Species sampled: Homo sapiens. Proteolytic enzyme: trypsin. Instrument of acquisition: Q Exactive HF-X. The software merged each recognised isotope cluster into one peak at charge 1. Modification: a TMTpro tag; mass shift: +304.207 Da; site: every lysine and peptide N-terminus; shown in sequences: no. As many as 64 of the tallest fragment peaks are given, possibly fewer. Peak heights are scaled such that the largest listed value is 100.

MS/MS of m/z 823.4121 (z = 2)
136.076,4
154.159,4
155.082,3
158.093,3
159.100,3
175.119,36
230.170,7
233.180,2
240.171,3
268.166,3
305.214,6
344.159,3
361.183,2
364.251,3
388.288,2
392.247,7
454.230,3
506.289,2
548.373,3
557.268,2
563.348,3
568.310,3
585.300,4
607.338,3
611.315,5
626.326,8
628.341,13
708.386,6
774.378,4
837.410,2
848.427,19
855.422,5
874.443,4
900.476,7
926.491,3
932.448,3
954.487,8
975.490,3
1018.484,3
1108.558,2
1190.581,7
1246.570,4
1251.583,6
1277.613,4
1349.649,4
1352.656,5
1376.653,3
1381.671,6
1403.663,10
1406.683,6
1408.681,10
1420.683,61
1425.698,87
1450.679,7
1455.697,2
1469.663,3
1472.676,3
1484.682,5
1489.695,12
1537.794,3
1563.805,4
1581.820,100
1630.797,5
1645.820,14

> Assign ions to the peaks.
| m/z | ion |
|---|---|
| 175.119 | y1 |
| 361.183 | y3 |
| 628.341 | y6 |
| 392.247 | b1 |
| 506.289 | b3 |
| 607.338 | b4 |
| 708.386 | b5 |
| 855.422 | b6 |
| 1018.484 | b7 |
| 158.093 | y1-NH3 |
| 344.159 | y3-NH3 |
| 611.315 | y6-NH3 |
| 774.378 | y7-NH3 |
| 874.443 | y8-CH4SO |
| 975.490 | y9-CH4SO |
| 1190.581 | y12-CH4SO |
| 837.410 | b6-H2O |
| 954.487 | b7-CH4SO |
| 1108.558 | b9-CH4SO |
| 364.251 | a1 |
| 1645.820 | prec |
| 136.076 | imm. Y |
| 305.214 | tag ion |

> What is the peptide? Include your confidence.
SGGTTM(+15.99)YPGIADR - very high